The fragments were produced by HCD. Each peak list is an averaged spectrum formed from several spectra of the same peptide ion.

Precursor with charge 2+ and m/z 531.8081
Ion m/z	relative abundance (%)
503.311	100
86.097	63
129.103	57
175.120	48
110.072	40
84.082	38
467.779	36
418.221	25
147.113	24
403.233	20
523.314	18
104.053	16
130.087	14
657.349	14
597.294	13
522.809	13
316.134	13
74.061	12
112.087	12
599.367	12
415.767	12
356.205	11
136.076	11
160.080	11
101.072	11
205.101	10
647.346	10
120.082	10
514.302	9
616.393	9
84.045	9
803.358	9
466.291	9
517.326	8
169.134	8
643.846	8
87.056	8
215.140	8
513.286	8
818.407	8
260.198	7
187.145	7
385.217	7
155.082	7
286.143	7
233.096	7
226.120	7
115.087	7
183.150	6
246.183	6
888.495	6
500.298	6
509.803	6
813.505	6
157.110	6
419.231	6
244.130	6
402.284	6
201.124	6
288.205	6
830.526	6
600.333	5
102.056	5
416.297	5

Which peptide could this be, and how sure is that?
1) MTTIVSVRR 0.99

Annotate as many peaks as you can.
74.06 is immonium T, 86.10 is immonium L/I, 104.05 is immonium M, 112.09 is immonium R-NH3, 157.11 is y1-H2O, 175.12 is y1, 205.10 is a2, 233.10 is b2, 316.13 is b3-H2O, 415.77 is y7^2, 466.29 is y8^2, 500.30 is y4-NH3, 517.33 is y4, 522.81 is parent-H2O^2, 599.37 is y5-NH3, 616.39 is y5, 813.51 is y7-NH3, 830.53 is y7, 888.50 is b8

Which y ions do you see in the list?
y1, y4, y5, y7 and y8.

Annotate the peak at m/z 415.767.
The peak at m/z 415.767 comes from y7^2, that is, the last 7 residues (TIVSVRR), charge 2+.